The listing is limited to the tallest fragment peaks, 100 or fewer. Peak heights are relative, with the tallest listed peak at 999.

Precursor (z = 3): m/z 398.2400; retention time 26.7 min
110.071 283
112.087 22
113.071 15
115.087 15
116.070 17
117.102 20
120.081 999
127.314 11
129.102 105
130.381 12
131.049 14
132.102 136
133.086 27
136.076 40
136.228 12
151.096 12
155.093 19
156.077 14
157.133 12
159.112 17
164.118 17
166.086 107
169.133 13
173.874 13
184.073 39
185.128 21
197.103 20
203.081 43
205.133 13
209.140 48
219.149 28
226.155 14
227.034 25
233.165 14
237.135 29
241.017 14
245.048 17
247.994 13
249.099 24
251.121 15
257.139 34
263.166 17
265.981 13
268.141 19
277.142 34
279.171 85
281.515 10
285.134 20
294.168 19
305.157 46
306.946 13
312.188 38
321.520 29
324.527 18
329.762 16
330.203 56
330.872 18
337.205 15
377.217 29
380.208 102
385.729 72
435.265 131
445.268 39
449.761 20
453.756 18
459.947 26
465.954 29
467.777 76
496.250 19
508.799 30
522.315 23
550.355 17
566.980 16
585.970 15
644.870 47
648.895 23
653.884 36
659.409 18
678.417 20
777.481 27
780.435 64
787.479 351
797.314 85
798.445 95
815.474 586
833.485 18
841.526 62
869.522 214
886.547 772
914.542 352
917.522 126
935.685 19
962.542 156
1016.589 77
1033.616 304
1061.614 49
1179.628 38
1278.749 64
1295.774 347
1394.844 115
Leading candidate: HRKKQHVFL
ID confidence: confident
Next best: n/a
Molecular formula: C55H89N19O11
Error: -0.6 ppm
Matched intensity: 55%
Bond coverage: 6 of 8
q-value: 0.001
Protein match: Inositol 1,4,5-trisphosphate-gated calcium channel ITPR1 (ITPR1, Q14643)
Protein's organism: Homo sapiens
Order not fixed by the main ion series: H1-R2
Fragment annotation: 110.071: immonium H, 112.087: immonium R-NH3, 120.081: immonium F, 132.102: y1, 277.142: b2-NH3, 279.171: y2, 294.168: b2, 522.315: int KKQH, 550.355: b4, 678.417: b5, 787.479: a6, 798.445: b6-NH3, 815.474: b6, 886.547: a7, 914.542: b7, 1033.616: a8, 1061.614: b8

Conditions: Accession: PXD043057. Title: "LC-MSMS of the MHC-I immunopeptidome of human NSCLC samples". The sample is from Homo sapiens. Sample details: material: lung tumor tissue; clinical group: non-small cell lung carcinoma; extract: MHC class I immunoprecipitation (W6/32), eluted peptides. Undigested sample; no protease applied. Instrument of acquisition: orbitrap.